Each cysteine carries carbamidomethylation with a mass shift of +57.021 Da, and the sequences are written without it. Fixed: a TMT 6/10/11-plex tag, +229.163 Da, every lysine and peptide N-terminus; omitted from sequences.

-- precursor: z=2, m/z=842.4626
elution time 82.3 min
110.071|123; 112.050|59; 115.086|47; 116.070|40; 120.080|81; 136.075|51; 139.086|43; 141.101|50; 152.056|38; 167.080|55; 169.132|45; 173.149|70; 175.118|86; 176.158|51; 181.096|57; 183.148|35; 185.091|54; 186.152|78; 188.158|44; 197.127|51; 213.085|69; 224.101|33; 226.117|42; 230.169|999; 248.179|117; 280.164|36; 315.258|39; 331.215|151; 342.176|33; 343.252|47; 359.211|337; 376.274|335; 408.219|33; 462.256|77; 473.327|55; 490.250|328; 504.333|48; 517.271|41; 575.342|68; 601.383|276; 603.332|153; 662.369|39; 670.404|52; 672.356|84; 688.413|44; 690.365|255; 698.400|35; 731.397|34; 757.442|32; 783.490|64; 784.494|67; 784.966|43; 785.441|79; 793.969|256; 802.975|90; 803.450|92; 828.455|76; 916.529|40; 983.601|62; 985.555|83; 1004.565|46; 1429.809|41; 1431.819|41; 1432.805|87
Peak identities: y1+ +K 376.274, y2+ +Q 504.333, y3+ +P 601.383, b1+ +E 359.211, b2+ +M 490.250, b3+ +I 603.332, b4+ +S 690.365, b5+ +L 803.450, b6+ +L 916.529, y4-H3PO4+ 670.404, y5-H3PO4+ 783.490, y7-H3PO4+ 983.601, b4-H2O+ 672.356, b5-H2O+ 785.441, b7-H3PO4+ 985.555, a1+ 331.215, a2+ 462.256, a3+ 575.342, a4+ 662.369, internal PQ 226.117, whole tag 230.169
Leading candidate: EMISLLS(ph)PQK - 99%
Calculated mass: 1682.9084 Da | Matched intensity: 59% | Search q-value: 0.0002 | Protein match: Afadin- and alpha-actinin-binding protein (SSX2IP, Q9Y2D8) | Residues: 287-296 | Protein's organism: Homo sapiens | Stretches of unproven order: none

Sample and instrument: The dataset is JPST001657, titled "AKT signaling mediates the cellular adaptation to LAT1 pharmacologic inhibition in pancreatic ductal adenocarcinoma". Sample origin: Homo sapiens. Digest: trypsin. MS instrument: Q Exactive.